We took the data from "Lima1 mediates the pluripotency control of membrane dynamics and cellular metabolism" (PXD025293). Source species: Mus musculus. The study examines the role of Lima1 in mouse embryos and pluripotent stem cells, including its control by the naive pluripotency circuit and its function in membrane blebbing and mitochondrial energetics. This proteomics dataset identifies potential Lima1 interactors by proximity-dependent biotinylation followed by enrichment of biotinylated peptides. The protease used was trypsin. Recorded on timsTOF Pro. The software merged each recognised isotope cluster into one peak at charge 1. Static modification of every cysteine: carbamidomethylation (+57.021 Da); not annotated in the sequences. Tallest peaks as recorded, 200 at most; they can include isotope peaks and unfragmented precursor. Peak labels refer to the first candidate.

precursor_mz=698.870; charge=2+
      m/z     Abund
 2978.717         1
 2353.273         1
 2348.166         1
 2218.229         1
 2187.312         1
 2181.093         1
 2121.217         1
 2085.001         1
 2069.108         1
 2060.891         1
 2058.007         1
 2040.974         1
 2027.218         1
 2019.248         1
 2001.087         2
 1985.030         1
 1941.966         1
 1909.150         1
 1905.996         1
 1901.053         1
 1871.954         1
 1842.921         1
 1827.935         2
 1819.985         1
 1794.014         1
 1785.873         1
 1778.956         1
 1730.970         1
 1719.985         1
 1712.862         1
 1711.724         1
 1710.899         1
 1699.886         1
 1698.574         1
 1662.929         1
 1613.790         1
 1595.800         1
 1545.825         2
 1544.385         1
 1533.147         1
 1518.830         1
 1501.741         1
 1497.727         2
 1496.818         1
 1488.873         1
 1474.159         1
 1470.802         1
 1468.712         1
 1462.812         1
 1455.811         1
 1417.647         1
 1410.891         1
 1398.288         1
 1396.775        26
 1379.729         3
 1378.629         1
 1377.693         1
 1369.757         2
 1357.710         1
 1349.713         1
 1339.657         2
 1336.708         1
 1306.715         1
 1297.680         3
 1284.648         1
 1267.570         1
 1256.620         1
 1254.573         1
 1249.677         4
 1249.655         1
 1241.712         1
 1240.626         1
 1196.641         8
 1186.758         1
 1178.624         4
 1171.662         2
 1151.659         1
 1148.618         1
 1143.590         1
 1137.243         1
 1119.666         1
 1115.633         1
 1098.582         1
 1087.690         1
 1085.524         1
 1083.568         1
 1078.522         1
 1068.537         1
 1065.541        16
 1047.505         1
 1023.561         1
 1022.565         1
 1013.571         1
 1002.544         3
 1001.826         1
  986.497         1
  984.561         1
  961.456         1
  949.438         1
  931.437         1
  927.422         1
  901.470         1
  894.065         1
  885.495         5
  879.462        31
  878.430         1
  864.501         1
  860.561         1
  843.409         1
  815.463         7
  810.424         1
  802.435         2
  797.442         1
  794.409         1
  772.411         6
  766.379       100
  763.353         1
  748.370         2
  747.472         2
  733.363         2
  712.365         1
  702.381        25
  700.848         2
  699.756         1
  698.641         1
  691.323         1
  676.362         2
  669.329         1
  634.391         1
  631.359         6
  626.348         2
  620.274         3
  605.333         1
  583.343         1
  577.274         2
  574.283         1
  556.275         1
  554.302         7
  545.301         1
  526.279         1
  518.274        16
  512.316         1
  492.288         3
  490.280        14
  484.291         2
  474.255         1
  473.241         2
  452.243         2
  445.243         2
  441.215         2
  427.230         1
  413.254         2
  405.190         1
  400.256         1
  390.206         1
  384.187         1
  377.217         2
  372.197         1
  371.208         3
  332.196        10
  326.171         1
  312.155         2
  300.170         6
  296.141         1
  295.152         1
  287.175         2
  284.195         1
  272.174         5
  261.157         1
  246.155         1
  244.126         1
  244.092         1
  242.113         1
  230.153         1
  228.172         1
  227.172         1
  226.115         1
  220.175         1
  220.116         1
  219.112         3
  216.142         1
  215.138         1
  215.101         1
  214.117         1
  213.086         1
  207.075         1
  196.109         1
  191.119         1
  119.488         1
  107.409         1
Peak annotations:
  191.119 a2+
  213.086 internal-PD
  219.112 b2+
  220.116 b2+ isotope
  261.157 internal-LF
  272.174 internal-LW-CO
  300.170 internal-LW
  326.171 internal-IPD
  332.196 b3+
  371.208 internal-ALW
  377.217 y3-CH4SO+
  413.254 internal-LWI
  441.215 y3+
  473.241 internal-PDLF
  484.291 internal-ALWI
  490.280 a4+
  518.274 b4+
  554.302 y4+
  620.274 internal-PDLFM(+15.99)
  631.359 b5+
  669.329 y5+
  702.381 y6-CH4SO+
  748.370 y6-H2O+
  766.379 y6+
  815.463 y7-CH4SO+
  879.462 y7+
  1065.541 y8+
  1178.624 y9+
  1249.655 y10+
Proposed peptide: FALWIPDLFM(+15.99)K, probability 0.99
Mods: oxidation on M10; Theoretical neutral mass: 1395.7261 Da; Explained intensity: 59%; Backbone bonds with an ion: 8 of 10; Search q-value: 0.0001; Protein: Ribonucleoside-diphosphate reductase large subunit (Rrm1, P07742); Position in protein: 330-340; Species: Mus musculus; Residues the ladder does not order: F9-K11